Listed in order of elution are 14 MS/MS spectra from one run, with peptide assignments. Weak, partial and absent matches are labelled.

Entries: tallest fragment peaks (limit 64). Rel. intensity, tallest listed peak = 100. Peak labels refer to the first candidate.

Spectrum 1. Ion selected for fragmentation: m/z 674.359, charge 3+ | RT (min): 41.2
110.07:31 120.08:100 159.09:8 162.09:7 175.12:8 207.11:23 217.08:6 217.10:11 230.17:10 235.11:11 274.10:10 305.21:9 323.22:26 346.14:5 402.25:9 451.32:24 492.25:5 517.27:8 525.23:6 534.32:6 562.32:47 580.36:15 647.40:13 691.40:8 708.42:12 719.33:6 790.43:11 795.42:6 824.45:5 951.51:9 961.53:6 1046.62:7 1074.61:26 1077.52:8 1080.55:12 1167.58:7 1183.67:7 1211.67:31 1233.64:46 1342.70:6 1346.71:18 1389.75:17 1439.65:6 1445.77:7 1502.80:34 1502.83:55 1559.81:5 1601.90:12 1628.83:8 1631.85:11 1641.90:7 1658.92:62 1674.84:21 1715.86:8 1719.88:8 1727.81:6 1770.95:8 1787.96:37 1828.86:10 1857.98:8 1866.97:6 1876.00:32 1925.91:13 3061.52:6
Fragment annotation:
y1 +K[TMTpro] 451.32
y2 +E 580.36
y3 +Q 708.42
y5 +QD 951.51
b2 +FS 235.11
y3-NH3 691.40
b2-H2O 217.10
b3-H2O 346.14
a2 207.11
int. SEG 274.10
int. PPSQD 525.23
F immonium 120.08
cleaved tag 305.21
Candidates, best first: {"FSEGVLRPPSQDQEK[TMTpro]": "90%"}
Elemental formula: C82[13C]7H142N22[15N]2O29; Calculated monoisotopic mass: 2020.0550 Da

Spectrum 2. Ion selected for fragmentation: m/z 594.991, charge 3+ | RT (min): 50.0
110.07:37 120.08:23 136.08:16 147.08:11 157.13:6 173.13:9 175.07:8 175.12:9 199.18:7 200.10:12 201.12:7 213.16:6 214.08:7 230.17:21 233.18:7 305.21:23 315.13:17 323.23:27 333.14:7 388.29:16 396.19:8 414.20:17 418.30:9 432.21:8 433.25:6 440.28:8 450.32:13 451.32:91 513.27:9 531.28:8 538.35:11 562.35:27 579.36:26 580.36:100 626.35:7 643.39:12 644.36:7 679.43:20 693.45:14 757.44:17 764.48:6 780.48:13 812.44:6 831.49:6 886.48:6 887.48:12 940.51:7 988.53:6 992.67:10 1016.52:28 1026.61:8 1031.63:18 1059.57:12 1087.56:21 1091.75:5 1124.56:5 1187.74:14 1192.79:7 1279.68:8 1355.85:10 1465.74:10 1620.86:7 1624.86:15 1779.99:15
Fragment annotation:
y1 +K[TMTpro] 451.32
y2 +E 580.36
y3 +V 679.43
y4 +T 780.48
y5 +C[Carbamidomethyl] 940.51
b2 +SS 175.07
b4 +GT 333.14
b5 +V 432.21
b6 +V 531.28
b7 +L 644.36
y2-H2O 562.35
b3-H2O 214.08
b4-H2O 315.13
b5-H2O 414.20
b6-H2O 513.27
b7-H2O 626.35
a2 147.08
cleaved tag 305.21
Candidates, best first: {"SSGTVVLAQC[Carbamidomethyl]TVEK[TMTpro]": "99%"}
Elemental formula: C69[13C]7H132N18[15N]2O26S; Calculated monoisotopic mass: 1781.9518 Da

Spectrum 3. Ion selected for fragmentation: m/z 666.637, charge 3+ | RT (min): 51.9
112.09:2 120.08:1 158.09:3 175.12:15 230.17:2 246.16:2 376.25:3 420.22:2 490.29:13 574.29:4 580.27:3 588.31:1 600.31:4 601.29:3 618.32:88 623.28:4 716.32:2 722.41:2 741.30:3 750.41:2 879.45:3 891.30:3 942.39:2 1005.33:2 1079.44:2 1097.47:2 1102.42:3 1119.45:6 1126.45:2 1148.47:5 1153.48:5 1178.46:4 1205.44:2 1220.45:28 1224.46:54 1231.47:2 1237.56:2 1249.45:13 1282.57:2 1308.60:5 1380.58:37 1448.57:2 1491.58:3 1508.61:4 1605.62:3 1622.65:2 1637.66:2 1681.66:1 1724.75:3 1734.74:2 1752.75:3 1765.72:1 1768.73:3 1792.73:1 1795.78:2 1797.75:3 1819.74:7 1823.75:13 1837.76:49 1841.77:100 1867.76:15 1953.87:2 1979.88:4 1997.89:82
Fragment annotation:
y1 +R 175.12
y2 +A 246.16
y4 +SS 420.22
y6 +PT 618.32
y10 1097.47
y13 +PYE[Cation:Na] 1508.61
y14 +N 1622.65
b1 +[TMTpro]-A 376.25
b2 +N 490.29
b4 +PY 750.41
b9 1380.58
b13 1752.75
y1-NH3 158.09
y6-H2O 600.31
y6-NH3 601.29
y7-NH3 716.32
y11-NH3 1231.47
y13-NH3 1491.58
y14-NH3 1605.62
b13-H2O 1734.74
a4 722.41
a13 1724.75
precursor 1997.89
R-NH3 immonium 112.09
F immonium 120.08
Candidates, best first: {"[TMTpro]-ANPYEC[Carbamidomethyl]GFDPTSSAR with a sodium ion in place of a proton (+21.982 Da) (unlocalised)": "90%"}

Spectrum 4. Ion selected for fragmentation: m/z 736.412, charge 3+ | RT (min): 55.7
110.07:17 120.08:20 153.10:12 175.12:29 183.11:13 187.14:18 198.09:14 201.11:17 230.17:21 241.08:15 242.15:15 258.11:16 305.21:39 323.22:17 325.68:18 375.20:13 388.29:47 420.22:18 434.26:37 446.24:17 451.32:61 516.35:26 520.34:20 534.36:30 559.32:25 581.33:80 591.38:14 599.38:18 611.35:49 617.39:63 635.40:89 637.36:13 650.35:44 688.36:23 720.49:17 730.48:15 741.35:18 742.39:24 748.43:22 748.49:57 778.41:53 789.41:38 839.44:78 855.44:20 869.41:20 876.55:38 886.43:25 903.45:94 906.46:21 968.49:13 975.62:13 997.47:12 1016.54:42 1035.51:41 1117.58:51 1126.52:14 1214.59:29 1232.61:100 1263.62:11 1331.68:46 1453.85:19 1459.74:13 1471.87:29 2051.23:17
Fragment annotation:
y1 +R 175.12
y3 +AE 375.20
y4 +A 446.24
y5 +L 559.32
y6 +E 688.36
y7 +T 789.41
y8 +N 903.45
y9 +L 1016.54
y10 +T 1117.58
y11 +D 1232.61
y12 +V 1331.68
y13 +Q 1459.74
b2 +K[TMTpro]T 534.36
b3 +T 635.40
b4 +L 748.49
b5 +Q 876.55
b6 +V 975.62
y8-NH3 886.43
y11-H2O 1214.59
y14-NH3^2 778.41
b2-H2O 516.35
b3-H2O 617.39
b4-H2O 730.48
a4 720.49
int. LQ 242.15
cleaved tag 305.21
Candidates, best first: {"K[TMTpro]TTLQVDTLNTELAAER": "98%"}
Elemental formula: C88[13C]7H164N24[15N]2O33; Calculated monoisotopic mass: 2206.2130 Da

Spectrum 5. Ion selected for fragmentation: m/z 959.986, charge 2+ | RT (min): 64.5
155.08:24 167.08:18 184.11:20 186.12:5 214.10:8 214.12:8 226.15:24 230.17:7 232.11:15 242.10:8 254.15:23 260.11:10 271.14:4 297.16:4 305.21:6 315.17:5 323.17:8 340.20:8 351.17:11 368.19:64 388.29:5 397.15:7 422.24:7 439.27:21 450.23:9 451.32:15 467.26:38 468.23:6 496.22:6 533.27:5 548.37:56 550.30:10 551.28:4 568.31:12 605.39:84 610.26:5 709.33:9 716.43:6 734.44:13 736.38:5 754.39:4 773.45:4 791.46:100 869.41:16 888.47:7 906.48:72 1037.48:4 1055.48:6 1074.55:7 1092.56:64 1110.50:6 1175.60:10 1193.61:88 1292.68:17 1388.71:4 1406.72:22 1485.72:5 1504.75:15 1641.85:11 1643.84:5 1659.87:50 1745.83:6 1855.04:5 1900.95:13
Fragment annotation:
y1 +K[TMTpro] 451.32
y2 +P 548.37
y3 +G 605.39
y4 +E 734.44
y5 +G 791.46
y6 +D 906.48
y7 +W 1092.56
y8 +T 1193.61
y9 +V 1292.68
y10 +N 1406.72
y13 +PGV 1659.87
b2 +QM 260.11
y4-H2O 716.43
y5-H2O 773.45
y6-H2O 888.47
y7-H2O 1074.55
y8-H2O 1175.60
y10-H2O 1388.71
y13-H2O 1641.85
b2-H2O 242.10
b4-NH3 397.15
b5-NH3 496.22
b6-NH3 610.26
b7-NH3 709.33
b10-H2O 1110.50
a2 232.11
int. PG 155.08
int. VN-CO 186.12
int. VN 214.12
int. PGV 254.15
int. GVN 271.14
int. NVT-H2O 297.16
int. NVT 315.17
int. PGVN 368.19
int. PGVNV 467.26
int. PGVNVT 568.31
cleaved tag 305.21
Candidates, best first: {"QMPGVNVTWDGEGPK[TMTpro]": "99%"}
Elemental formula: C78[13C]7H132N20[15N]2O26S; Calculated monoisotopic mass: 1917.9579 Da

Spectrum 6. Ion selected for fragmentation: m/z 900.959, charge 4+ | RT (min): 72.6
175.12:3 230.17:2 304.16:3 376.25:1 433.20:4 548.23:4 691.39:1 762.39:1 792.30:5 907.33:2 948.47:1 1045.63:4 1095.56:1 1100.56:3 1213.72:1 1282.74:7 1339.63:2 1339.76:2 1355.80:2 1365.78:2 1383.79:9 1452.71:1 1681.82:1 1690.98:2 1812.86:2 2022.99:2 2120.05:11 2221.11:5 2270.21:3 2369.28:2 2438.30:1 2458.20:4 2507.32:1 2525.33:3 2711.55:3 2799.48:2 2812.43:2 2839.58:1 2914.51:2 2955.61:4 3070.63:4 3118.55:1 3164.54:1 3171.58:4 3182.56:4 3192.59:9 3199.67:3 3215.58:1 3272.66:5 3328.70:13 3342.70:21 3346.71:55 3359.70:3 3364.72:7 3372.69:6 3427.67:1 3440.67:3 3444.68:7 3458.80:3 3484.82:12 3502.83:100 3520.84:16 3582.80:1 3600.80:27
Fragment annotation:
y1 +R 175.12
y2 +E 304.16
y3 +E 433.20
y4 +D 548.23
y6 +ED 792.30
y7 +D 907.33
y8 +K[TMTpro] 1339.63
y9 +I 1452.71
y12 +ASA 1681.82
y13 +M 1812.86
y15 +PI 2022.99
y16 +P 2120.05
y17 +T 2221.11
b1 +[TMTpro]-A 376.25
b4 +VSE 691.39
b7 +VVR 1045.63
b9 +PA 1213.72
y20-H3PO4 2458.20
y23-H3PO4 2812.43
b10-H3PO4 1282.74
b11-H3PO4 1383.79
b14-H3PO4 1690.98
b21-H3PO4 2711.55
b23-H3PO4 2955.61
b24-H3PO4 3070.63
b25-H3PO4 3199.67
b26-H3PO4 3328.70
precursor 3600.80
Candidates, best first: {"[TMTpro]-AVSEVVRPAS[Phospho]TPPIMASAIK[TMTpro]DEDDEER": "85%", "[TMTpro]-AVSEVVRPAST[Phospho]PPIMASAIK[TMTpro]DEDDEER": "15%"}
The doubt is over which residue is modified.
Elemental formula: C138[13C]14H253N36[15N]4O55PS; Calculated monoisotopic mass: 3599.8039 Da

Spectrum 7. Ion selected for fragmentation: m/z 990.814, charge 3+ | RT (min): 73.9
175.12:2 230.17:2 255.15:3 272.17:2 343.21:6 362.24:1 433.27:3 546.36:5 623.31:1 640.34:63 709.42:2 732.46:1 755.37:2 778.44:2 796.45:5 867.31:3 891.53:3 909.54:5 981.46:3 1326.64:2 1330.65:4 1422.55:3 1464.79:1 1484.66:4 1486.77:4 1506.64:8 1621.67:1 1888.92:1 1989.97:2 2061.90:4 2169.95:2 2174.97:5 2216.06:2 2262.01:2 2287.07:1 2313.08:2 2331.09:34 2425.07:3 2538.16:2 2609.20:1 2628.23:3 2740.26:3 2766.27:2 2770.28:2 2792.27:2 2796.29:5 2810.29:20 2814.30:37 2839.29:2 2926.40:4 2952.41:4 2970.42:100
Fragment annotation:
y1 +R 175.12
y2 +P 272.17
y3 +A 343.21
y6 +PAE 640.34
y7 +D 755.37
y9 +PE 981.46
y16 1484.66
y21 2061.90
y22 +I 2174.97
y23 +S 2262.01
y24 +Y 2425.07
y25 +I 2538.16
y26 +A 2609.20
b1 +[TMTpro]-G 362.24
b2 +A 433.27
b3 +I 546.36
b4 +Y 709.42
b5 +S 796.45
b6 +I 909.54
b11 1486.77
b17 1888.92
b18 +T 1989.97
b20 +PE 2216.06
b21 +D 2331.09
b24 +PAE 2628.23
y2-NH3 255.15
y6-NH3 623.31
b5-H2O 778.44
b6-H2O 891.53
b21-H2O 2313.08
precursor 2970.42
Candidates, best first: {"[TMTpro]-GAIYSIPITEDGGGGSSTPEDPAEAPR plus a sodium ion in place of a proton (+21.982 Da), site not determined": "90%"}

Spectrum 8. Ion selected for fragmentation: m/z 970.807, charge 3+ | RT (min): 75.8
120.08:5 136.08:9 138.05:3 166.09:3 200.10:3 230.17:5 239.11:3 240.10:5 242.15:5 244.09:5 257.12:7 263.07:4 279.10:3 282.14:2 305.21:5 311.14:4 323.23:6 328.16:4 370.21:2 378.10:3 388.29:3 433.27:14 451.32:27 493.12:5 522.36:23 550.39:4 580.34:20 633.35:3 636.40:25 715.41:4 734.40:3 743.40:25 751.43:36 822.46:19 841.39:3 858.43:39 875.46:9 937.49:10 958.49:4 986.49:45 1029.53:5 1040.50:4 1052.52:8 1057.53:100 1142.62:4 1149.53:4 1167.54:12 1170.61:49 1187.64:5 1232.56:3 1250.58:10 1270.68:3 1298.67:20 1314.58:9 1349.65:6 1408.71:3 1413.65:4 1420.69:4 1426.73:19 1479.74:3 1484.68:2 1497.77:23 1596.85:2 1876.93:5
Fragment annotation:
y1 +K[TMTpro] 451.32
y2 +A 522.36
y3 +N 636.40
y4 +N[Deamidated] 751.43
y5 +A 822.46
y6 +D 937.49
y7 +D 1052.52
y8 +D 1167.54
y9 +M[Oxidation] 1314.58
y10 +V 1413.65
y11 +A 1484.68
b1 +[TMTpro]-Q 433.27
b2 +F 580.34
b3 +Y 743.40
b4 +D 858.43
b5 +Q 986.49
b6 +A 1057.53
b7 +L 1170.61
b8 +Q 1298.67
b9 +Q 1426.73
b10 +A 1497.77
b11 +V 1596.85
y4-NH3 734.40
y8-H2O 1149.53
y9-CH4SO 1250.58
y10-CH4SO 1349.65
y11-CH4SO 1420.69
b6-NH3 1040.50
b9-H2O 1408.71
b10-H2O 1479.74
a3 715.41
a5 958.49
a6 1029.53
a7 1142.62
a8 1270.68
int. QA 200.10
int. LQ 242.15
int. DQ 244.09
int. QQ 257.12
int. M[Oxidation]D 263.07
int. YD 279.10
int. QQA 328.16
int. LQQ 370.21
int. M[Oxidation]DD 378.10
int. M[Oxidation]DDD 493.12
F immonium 120.08
Y immonium 136.08
cleaved tag 305.21
Candidates, best first: {"[TMTpro]-QFYDQALQQAVM[Oxidation]DDDAN[Deamidated]NAK[TMTpro]": "98%"}
Elemental formula: C112[13C]14H194N28[15N]4O44S; Calculated monoisotopic mass: 2909.3998 Da

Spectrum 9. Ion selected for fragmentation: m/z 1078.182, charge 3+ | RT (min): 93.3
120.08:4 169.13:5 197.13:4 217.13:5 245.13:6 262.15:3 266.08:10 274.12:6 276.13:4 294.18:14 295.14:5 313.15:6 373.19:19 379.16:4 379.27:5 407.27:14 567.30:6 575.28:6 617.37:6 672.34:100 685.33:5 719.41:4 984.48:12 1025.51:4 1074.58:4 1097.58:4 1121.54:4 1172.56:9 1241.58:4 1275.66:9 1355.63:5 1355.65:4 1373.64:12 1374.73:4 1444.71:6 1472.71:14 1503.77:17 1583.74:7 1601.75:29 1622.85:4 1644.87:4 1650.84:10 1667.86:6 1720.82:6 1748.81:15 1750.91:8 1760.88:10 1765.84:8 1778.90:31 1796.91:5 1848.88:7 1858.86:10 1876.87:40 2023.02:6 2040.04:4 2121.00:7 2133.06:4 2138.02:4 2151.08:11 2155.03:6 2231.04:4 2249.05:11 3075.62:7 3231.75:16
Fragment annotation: none made
Candidates, best first: none found

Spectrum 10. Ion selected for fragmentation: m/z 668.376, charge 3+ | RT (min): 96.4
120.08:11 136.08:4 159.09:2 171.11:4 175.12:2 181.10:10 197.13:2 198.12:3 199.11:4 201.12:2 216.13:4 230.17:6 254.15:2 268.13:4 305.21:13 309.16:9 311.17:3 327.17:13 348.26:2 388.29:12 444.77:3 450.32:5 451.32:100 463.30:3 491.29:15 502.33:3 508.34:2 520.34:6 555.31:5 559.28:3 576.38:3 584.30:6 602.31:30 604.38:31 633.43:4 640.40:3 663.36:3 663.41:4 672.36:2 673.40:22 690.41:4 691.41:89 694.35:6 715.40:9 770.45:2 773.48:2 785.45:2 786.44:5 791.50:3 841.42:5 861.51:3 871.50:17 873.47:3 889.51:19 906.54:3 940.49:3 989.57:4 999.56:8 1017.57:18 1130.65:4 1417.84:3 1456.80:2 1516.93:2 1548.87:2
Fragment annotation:
y1 +K[TMTpro] 451.32
y2 +C[Trioxidation] 602.31
y3 +L 715.40
y4 +A 786.44
y5 +S 873.47
b1 +[TMTpro]-W 491.29
b2 +L 604.38
b3 +S 691.41
b5 +PT 889.51
b6 +Q 1017.57
b7 +L 1130.65
y2-H2O 584.30
b3-H2O 673.40
b4-H2O 770.45
b5-H2O 871.50
b6-H2O 999.56
a1 463.30
a2 576.38
a3 663.41
a5 861.51
a6 989.57
int. PT-CO 171.11
int. PT-H2O 181.10
int. PT 199.11
int. LS 201.12
int. PTQ-H2O 309.16
int. PTQ 327.17
W immonium 159.09
cleaved tag 305.21
Candidates, best first: {"[TMTpro]-WLSPTQLSALC[Trioxidation]K[TMTpro]": "90%"}
Elemental formula: C77[13C]14H149N17[15N]4O26S; Calculated monoisotopic mass: 2002.1054 Da

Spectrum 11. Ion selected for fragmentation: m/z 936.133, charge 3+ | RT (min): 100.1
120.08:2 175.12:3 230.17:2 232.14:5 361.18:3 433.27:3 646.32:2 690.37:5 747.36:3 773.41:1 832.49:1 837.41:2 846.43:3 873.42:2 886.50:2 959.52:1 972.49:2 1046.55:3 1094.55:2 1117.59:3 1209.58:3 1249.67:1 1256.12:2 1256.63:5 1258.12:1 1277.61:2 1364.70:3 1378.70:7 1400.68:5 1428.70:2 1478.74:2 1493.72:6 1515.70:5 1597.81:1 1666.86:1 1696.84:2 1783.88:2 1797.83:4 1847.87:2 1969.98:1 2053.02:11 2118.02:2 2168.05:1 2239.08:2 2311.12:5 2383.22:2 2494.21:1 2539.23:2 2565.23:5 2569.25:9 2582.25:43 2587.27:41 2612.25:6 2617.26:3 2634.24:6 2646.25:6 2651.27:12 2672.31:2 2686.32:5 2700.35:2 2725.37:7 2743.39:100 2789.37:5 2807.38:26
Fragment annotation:
y1 +R 175.12
y2 +G 232.14
y3 +E 361.18
y6 +GVE 646.32
y7 +T 747.36
y8 +V 846.43
y9 +I 959.52
y10 +S 1046.55
y11 +A 1117.59
y13 +NF 1378.70
y14 +D 1493.72
y18 1969.98
b1 +[TMTpro]-Q 433.27
b4 +AAD 690.37
b5 +M[Oxidation] 837.41
b10 1428.70
b14 1847.87
y19-CH4SO 2053.02
y20-CH4SO 2168.05
y21-CH4SO 2239.08
b5-CH4SO 773.41
b6-CH4SO 886.50
b9-CH4SO 1249.67
b10-CH4SO 1364.70
b11-CH4SO 1478.74
b13-CH4SO 1696.84
b14-CH4SO 1783.88
F immonium 120.08
Candidates, best first: {"[TMTpro]-QAADM[Oxidation]ILLDDNFASIVTGVEEGR and a sodium ion in place of a proton (+21.982 Da), position not fixed by the fragments": "40%"}

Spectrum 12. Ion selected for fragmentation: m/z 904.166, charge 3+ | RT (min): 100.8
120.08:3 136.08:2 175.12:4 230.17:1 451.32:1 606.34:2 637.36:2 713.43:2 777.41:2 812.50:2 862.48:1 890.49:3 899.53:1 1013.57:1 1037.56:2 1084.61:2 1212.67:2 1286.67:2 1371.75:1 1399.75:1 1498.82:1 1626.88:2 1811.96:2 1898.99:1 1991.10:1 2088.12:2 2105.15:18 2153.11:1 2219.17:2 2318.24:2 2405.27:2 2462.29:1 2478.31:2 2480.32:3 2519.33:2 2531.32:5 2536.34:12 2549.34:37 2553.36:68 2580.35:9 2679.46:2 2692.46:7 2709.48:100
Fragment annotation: none made
Candidates, best first: not identified

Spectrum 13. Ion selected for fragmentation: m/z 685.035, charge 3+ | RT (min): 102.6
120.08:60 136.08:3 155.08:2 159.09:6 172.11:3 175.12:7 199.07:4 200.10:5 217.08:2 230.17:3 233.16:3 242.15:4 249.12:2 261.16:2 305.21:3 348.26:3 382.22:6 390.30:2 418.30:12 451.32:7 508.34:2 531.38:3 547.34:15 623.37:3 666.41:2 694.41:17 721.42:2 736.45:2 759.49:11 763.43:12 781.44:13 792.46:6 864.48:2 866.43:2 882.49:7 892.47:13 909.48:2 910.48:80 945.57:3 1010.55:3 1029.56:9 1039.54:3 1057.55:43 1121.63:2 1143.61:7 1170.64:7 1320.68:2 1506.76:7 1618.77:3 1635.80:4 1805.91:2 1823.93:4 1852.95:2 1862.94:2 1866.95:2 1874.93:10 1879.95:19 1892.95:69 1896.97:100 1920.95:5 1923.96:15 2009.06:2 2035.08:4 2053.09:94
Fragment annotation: none made
Candidates, best first: no peptide assigned

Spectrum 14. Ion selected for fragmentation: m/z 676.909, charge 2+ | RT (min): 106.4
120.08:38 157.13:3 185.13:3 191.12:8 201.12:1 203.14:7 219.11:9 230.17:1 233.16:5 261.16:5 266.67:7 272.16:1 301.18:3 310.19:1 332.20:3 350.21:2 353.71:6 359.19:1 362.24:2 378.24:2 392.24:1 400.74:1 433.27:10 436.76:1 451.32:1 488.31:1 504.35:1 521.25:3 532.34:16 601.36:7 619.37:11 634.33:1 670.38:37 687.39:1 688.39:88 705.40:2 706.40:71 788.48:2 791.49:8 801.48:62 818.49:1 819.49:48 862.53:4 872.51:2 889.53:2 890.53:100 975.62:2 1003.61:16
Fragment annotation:
y2 +AL 203.14
y3 +F 350.21
b1 +[TMTpro]-G 362.24
b2 +A 433.27
b3 +V 532.34
b4 +S 619.37
b5 +S 706.40
b6 +L 819.49
b7 +A 890.53
b8 +L 1003.61
y2-H2O 185.13
y3-H2O 332.20
b4-H2O 601.36
b5-H2O 688.39
b6-H2O 801.48
b7-H2O 872.51
a3 504.35
a6 791.49
a7 862.53
a8 975.62
int. FA-CO 191.12
int. SL 201.12
int. FA 219.11
int. LF-CO 233.16
int. LF 261.16
int. SLA 272.16
int. SSLA 359.19
F immonium 120.08
Candidates, best first: {"[TMTpro]-GAVSSLALFAL": "99%"}
Elemental formula: C57[13C]7H106N12[15N]2O17; Calculated monoisotopic mass: 1351.8036 Da; Termini: one end was not made by the enzyme

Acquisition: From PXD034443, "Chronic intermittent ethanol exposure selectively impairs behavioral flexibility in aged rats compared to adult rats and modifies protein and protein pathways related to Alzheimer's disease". The sample analysed here came from Rattus norvegicus. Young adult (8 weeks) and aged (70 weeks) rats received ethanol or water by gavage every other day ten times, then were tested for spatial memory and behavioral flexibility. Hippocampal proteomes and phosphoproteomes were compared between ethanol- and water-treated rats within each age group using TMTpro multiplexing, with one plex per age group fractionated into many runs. Recorded for this sample: material: hippocampus; time: young adult (8 weeks old at start); tmt mix: ethanol gavage and water gavage rats; fraction: 17. Protease for the digest: trypsin. Data acquired on Q Exactive HF.